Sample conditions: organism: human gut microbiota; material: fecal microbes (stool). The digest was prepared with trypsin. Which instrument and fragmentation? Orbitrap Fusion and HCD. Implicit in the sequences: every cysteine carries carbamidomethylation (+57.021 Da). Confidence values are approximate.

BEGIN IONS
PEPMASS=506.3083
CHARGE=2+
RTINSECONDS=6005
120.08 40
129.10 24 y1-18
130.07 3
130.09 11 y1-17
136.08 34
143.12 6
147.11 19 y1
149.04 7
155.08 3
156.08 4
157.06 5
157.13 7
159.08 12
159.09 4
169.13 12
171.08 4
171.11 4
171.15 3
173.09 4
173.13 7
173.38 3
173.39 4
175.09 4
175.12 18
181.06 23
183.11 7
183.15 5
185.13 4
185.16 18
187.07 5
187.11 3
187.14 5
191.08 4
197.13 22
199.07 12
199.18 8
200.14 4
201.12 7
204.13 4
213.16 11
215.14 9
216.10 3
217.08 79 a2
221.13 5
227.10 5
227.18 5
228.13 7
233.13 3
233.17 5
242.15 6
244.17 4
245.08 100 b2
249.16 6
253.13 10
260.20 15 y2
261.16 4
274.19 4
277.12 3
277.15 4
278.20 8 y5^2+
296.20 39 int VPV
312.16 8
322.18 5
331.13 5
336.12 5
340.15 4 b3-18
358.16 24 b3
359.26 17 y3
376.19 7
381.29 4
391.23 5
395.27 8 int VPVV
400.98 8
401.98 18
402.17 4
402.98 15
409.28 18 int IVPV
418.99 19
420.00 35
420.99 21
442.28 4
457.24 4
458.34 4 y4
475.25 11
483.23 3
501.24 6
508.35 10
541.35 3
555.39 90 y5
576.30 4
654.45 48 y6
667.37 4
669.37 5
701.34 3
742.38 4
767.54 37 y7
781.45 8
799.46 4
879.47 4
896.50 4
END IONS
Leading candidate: DEIVPVVIK
Probability: 99%
Competing matches: none found
Modifications: none
Calculated mass: 1010.6012 Da
Mass error: +0.8 ppm
Intensity explained: 45%
Cleavages seen: 7 of 8
Measured neutral mass: 1010.602 Da